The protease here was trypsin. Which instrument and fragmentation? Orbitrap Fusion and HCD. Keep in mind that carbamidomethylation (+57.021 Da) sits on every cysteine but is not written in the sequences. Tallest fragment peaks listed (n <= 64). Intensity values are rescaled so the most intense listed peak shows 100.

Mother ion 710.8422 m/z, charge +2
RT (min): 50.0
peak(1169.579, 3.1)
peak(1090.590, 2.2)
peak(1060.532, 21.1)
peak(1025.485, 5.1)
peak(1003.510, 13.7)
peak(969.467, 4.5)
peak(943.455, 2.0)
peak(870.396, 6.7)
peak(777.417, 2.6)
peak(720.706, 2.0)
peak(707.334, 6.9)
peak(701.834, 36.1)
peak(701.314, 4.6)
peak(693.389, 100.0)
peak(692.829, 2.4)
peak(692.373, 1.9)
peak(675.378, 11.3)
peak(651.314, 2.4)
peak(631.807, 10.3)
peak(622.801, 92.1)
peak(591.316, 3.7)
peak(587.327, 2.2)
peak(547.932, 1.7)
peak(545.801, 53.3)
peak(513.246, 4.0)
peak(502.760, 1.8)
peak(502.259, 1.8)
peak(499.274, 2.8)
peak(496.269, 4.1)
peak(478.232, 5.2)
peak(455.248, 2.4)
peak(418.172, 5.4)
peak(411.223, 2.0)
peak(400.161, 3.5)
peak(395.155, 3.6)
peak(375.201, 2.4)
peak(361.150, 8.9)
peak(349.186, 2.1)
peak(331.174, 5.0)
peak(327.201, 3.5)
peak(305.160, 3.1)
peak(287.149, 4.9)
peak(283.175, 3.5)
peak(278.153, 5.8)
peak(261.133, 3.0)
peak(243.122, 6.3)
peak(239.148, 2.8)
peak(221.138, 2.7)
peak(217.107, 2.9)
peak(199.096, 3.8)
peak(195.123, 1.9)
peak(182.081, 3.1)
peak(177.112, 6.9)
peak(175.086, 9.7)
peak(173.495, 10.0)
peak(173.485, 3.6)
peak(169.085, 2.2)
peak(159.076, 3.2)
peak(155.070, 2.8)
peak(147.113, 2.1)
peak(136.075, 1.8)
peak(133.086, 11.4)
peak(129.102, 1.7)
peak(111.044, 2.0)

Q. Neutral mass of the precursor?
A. It is 1419.670 Da, since (m/z − 1.00728) × 2 gives that value.

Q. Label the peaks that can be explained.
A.
147.113  y1
278.153  y2
478.232  y4
591.316  y5
777.417  y7
1003.510  y9
502.259  y9^2+
1060.532  y10
631.807  y11^2+
159.076  b2
361.150  b3
418.172  b4
943.455  b9
129.102  y1-H2O
622.801  y11-H2O^2+
651.314  y12-H2O^2+
400.161  b4-H2O
701.834  parent-H2O^2+
502.760  y9^2+ iso1

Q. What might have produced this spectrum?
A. TGW[Oxidation]GPESVIAEMK (90%)